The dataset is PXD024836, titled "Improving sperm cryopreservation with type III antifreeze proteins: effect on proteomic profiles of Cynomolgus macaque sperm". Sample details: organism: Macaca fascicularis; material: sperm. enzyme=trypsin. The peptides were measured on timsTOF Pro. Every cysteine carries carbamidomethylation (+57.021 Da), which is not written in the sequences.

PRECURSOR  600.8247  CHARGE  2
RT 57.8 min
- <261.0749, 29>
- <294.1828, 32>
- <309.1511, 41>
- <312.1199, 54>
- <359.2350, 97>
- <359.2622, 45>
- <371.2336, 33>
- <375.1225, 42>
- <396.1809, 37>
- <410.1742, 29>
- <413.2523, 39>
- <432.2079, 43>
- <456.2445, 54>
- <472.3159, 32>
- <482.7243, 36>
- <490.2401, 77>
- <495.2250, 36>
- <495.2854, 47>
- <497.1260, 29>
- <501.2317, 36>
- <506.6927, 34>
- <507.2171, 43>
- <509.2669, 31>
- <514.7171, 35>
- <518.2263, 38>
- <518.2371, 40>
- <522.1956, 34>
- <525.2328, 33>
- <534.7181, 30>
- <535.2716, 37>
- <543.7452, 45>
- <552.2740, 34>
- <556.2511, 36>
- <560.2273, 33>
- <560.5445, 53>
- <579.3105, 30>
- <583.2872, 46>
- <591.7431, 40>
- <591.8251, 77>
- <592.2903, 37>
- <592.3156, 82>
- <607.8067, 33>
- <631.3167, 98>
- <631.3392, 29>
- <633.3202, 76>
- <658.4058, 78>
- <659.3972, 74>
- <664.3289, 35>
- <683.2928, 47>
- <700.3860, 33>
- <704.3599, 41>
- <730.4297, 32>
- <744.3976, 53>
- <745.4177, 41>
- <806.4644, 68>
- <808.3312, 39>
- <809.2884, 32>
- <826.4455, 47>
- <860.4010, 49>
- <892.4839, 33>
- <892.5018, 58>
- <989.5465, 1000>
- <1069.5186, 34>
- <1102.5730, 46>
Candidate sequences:
1. QT[-18.0106]PSFWILAR | highly likely
Modified residues: dehydration on T2; Molecular formula: C58H85N15O13; Intensity explained: 48%; Backbone bonds with an ion: 6 of 9; Order not shown by the fragments: Q1-T2, L8-R10
Identified fragments:
- <261.0749, 29> unassigned
- <294.1828, 32> unassigned
- <309.1511, 41> b3
- <312.1199, 54> unassigned
- <359.2350, 97> y3
- <359.2622, 45> unassigned
- <371.2336, 33> unassigned
- <375.1225, 42> unassigned
- <396.1809, 37> b4
- <410.1742, 29> unassigned
- <413.2523, 39> internal-WIL
- <432.2079, 43> unassigned
- <456.2445, 54> unassigned
- <472.3159, 32> y4
- <482.7243, 36> unassigned
- <490.2401, 77> unassigned
- <495.2250, 36> unassigned
- <495.2854, 47> y8(2+)
- <497.1260, 29> unassigned
- <501.2317, 36> unassigned
- <506.6927, 34> unassigned
- <507.2171, 43> unassigned
- <509.2669, 31> unassigned
- <514.7171, 35> unassigned
- <518.2263, 38> unassigned
- <518.2371, 40> internal-PSFW
- <522.1956, 34> unassigned
- <525.2328, 33> b5-H2O
- <534.7181, 30> unassigned
- <535.2716, 37> unassigned
- <543.7452, 45> unassigned
- <552.2740, 34> unassigned
- <556.2511, 36> unassigned
- <560.2273, 33> unassigned
- <560.5445, 53> unassigned
- <579.3105, 30> unassigned
- <583.2872, 46> unassigned
- <591.7431, 40> unassigned
- <591.8251, 77> parent-H2O(2+)
- <592.2903, 37> unassigned
- <592.3156, 82> parent-NH3(2+)
- <607.8067, 33> unassigned
- <631.3167, 98> internal-PSFWI
- <631.3392, 29> unassigned
- <633.3202, 76> unassigned
- <658.4058, 78> y5
- <659.3972, 74> unassigned
- <664.3289, 35> unassigned
- <683.2928, 47> unassigned
- <700.3860, 33> unassigned
- <704.3599, 41> unassigned
- <730.4297, 32> unassigned
- <744.3976, 53> internal-PSFWIL
- <745.4177, 41> unassigned
- <806.4644, 68> unassigned
- <808.3312, 39> unassigned
- <809.2884, 32> unassigned
- <826.4455, 47> unassigned
- <860.4010, 49> unassigned
- <892.4839, 33> unassigned
- <892.5018, 58> y7
- <989.5465, 1000> y8
- <1069.5186, 34> unassigned
- <1102.5730, 46> unassigned